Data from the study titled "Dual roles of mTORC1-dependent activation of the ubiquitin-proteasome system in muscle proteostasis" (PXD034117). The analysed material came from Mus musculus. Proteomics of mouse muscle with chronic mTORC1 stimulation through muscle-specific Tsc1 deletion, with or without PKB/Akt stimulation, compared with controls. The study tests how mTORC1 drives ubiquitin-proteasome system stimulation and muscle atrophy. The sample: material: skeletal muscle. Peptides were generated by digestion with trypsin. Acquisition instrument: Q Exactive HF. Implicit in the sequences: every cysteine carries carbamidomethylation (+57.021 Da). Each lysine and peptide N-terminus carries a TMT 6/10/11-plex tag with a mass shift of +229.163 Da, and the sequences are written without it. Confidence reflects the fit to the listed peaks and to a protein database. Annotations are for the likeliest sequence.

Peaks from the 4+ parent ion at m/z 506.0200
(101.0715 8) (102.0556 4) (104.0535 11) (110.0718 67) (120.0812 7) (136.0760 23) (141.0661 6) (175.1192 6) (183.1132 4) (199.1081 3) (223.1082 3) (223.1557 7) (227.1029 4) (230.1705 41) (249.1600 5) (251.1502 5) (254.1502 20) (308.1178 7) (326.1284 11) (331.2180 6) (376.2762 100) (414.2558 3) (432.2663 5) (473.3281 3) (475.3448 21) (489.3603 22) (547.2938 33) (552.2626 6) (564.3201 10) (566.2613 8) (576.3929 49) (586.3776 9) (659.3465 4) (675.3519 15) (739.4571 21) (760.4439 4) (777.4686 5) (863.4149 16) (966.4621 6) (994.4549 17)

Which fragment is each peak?
376.2762 y1 +K; 475.3448 y2 +V; 777.4686 y5 +SSQ; 331.2180 b1 +T; 432.2663 b2 +T; 547.2938 b3 +D; 675.3519 b4 +Q; 863.4149 b6 +MG; 994.4549 b7 +M; 566.2613 b8++ +H; 586.3776 y3-NH3; 760.4439 y5-NH3; 414.2558 b2-H2O; 966.4621 a7; 223.1557 internal-HI-CO; 251.1502 internal-HI; 326.1284 internal-GMH; 101.0715 Imm-Q; 104.0535 Imm-M; 110.0718 Imm-H; 230.1705 whole tag

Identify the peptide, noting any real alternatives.
1. TTDQMGMHISSQVK - firm

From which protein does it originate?
Titin (Ttn, A2ASS6), residues 780 to 793.

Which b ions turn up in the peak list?
b1, b2, b3, b4, b6, b7 and b8.